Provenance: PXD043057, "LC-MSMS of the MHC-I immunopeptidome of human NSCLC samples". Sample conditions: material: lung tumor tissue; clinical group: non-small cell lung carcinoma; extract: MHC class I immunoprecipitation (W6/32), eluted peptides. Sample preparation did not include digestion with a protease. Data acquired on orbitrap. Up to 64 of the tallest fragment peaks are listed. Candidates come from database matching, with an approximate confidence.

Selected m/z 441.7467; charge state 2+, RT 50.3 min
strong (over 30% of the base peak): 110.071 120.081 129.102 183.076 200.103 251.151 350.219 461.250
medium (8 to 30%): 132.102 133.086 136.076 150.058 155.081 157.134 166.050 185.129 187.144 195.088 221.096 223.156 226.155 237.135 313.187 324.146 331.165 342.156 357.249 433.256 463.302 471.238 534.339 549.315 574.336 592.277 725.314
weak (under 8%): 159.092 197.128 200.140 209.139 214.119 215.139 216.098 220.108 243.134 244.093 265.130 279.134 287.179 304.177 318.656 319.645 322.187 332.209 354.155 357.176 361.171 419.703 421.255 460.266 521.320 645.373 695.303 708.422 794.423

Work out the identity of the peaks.
| m/z | ion |
|---|---|
| 110.071 | H immonium |
| 150.058 | y(1) |
| 183.076 | b(2)-17 |
| 200.103 | b(2) |
| 221.096 | y(2) |
| 313.187 | b(3) |
| 322.187 | int HIA |
| 350.219 | int IVH |
| 421.255 | int VHIA |
| 463.302 | int IVHI |
| 471.238 | y(4) |
| 521.320 | a(5) |
| 549.315 | b(5) |
| 645.373 | b(6)-17 |
| 794.423 | y(7)-17 |

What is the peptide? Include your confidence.
- AQIVHIAM (secure)

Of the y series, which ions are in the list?
y1, y2 and y4.

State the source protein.
Roquin-2 (RC3H2, Q9HBD1), residues 282 to 289.

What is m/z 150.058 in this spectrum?
mz=150.058; ion=y(1); description=the last residue (M), charge 1+